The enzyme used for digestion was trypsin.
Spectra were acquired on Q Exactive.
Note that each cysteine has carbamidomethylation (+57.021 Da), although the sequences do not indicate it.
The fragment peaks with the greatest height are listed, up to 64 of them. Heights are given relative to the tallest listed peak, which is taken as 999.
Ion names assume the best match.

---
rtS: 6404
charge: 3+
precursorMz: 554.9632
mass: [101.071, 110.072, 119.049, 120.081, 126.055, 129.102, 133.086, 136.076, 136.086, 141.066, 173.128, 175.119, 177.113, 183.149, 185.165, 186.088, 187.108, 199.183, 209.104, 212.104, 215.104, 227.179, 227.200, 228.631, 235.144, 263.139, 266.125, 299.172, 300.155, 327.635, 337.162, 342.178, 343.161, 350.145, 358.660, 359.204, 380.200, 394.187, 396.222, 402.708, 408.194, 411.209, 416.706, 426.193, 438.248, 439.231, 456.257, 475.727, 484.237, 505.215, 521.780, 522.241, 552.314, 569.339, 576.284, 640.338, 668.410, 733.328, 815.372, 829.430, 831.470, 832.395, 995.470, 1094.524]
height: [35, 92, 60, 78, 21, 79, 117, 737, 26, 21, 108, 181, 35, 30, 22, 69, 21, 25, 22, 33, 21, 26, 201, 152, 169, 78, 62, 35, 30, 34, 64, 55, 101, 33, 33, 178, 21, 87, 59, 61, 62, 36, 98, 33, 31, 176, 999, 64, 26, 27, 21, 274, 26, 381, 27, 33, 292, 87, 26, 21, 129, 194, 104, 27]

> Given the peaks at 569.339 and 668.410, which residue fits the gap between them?
Here the gap is 99.071, a match for valine (V) with its residue mass of 99.068.

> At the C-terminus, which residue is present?
Arginine [R].

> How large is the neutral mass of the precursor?
Take the m/z, subtract 1.00728, multiply what remains by 3, and you get 1661.868 Da.

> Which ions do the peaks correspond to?
y1 +R (175.12), y3 +PS (359.20), y4 +P (456.26), y4++ (228.63), y5 +L (569.34), y6 +V (668.41), y7 +Y (831.47), b2 +GQ (186.09), b4 +AH (394.19), b5 +Q (522.24), b7 +PN (733.33), b8 +V (832.40), b8++ (416.71), b9 +Y (995.47), b10 +V (1094.52), y3-NH3 (342.18), y4-H2O (438.25), y4-NH3 (439.23), y5-NH3 (552.31), b5-NH3 (505.22), b7-NH3++ (358.66), b8-NH3 (815.37), b8-NH3++ (408.19), int. AH (209.10), int. PN (212.10), int. VY-CO (235.14), int. VY (263.14), int. HQ (266.13), int. QAH (337.16), immonium Q (101.07), immonium H (110.07), immonium Y (136.08)

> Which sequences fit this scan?
  GQAHQPNVYVLPPSR - confident

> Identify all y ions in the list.
y1, y3, y4, y5, y6 and y7.